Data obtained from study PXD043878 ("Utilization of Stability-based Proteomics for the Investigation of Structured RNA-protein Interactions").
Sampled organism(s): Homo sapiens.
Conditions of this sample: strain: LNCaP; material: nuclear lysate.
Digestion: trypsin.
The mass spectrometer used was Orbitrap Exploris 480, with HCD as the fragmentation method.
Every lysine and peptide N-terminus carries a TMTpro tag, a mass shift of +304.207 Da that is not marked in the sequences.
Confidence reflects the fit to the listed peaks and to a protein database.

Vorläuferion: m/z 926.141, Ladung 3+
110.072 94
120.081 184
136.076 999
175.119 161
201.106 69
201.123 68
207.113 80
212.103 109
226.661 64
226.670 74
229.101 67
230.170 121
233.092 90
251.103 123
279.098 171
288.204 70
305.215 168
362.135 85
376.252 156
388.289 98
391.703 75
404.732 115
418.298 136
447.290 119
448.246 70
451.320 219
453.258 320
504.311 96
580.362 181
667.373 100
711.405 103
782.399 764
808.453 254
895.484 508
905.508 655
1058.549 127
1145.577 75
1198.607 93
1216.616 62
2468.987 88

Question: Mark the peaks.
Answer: 136.08 [imm Y] | 201.11 [int PM-CO] | 229.10 [int PM] | 233.09 [int YS-H2O] | 251.10 [int YS] | 279.10 [int YD] | 305.22 [whole tag] | 376.25 [b1+] | 404.73 [y4++] | 447.29 [b2+] | 451.32 [y1+] | 453.26 [y5++] | 504.31 [b3+] | 580.36 [y2+] | 667.37 [b4+] | 711.41 [y3+] | 782.40 [b5+] | 808.45 [y4+] | 895.48 [b6+] | 905.51 [y5+] | 1058.55 [b7+] | 1145.58 [b8+] | 1198.61 [b9-H2O+] | 1216.62 [b9+]

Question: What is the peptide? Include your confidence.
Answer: AAGYDLYSAYDYTIPPMEK 99%

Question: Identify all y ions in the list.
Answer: y1, y2, y3, y4 and y5.

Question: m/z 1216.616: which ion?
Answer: m/z 1216.616 corresponds to b9+, i.e. the first 9 residues (AAGYDLYSA), charge 1+.

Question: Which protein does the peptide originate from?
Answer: Deoxyuridine 5'-triphosphate nucleotidohydrolase, mitochondrial (DUT, P33316), residues 133 to 151.